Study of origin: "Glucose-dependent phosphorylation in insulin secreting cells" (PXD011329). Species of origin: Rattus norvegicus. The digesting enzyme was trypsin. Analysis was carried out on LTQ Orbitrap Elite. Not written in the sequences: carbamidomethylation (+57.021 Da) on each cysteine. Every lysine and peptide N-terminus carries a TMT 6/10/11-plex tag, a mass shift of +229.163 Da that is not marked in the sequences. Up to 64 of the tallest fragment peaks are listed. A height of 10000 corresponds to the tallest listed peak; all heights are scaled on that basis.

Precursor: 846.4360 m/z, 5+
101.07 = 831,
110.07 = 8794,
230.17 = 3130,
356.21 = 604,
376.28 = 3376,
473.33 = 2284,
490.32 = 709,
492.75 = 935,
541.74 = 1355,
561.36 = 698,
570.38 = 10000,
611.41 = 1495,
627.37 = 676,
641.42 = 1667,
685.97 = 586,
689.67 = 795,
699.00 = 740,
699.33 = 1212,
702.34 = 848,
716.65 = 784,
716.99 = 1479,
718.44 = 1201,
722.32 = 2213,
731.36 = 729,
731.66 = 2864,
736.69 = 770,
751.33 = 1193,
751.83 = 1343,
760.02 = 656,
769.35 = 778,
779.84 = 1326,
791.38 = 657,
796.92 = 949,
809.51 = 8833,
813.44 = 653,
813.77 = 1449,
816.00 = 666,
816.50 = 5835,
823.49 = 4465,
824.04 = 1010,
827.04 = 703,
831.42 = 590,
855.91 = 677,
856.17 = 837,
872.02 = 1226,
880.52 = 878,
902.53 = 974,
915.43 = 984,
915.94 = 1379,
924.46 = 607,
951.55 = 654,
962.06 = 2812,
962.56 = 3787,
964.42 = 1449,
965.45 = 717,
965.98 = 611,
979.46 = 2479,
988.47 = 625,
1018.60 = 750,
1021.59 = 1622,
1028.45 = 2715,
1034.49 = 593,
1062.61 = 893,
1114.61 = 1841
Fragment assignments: 376.28 [y1]; 473.33 [y2]; 570.38 [y3]; 641.42 [y4]; 809.51 [y6]; 1021.59 [y8]; 718.44 [y10++]; 816.50 [y12++]; 880.52 [y13++]; 962.06 [y14++]; 1018.60 [y15++]; 541.74 [b7++]; 751.33 [b11++]; 779.84 [b12++]; 964.42 [b16++]; 1028.45 [b17++]; 731.66 [b18+++]; 769.35 [b19+++]; 872.02 [y13-NH3++]; 356.21 [b2-H3PO4]; 492.75 [b7-H3PO4++]; 702.34 [b11-H3PO4++]; 915.43 [b16-H3PO4++]; 979.46 [b17-H3PO4++]; 611.41 [int(PVGK)]; 627.37 [int(GKPD)]; 823.49 [int(PVGKPD)]; 101.07 [immonium Q]; 110.07 [immonium H]; 230.17 [whole tag]; 751.83 [b11++ iso1]; 915.94 [b16-H3PO4++ iso1]; 962.56 [y14++ iso1]
First choice: GS[Phospho]IDREDGSFQGPTGNQHIYQPVGKPDPAAPPK, near certain
Calculated monoisotopic mass: 4227.1359 Da
Cleavages seen: 16 of 32
Source protein: Focal adhesion kinase 1 (Ptk2, O35346)
Residues: 842-874
Organism: Rattus norvegicus
Precursor neutral mass: 4227.144 Da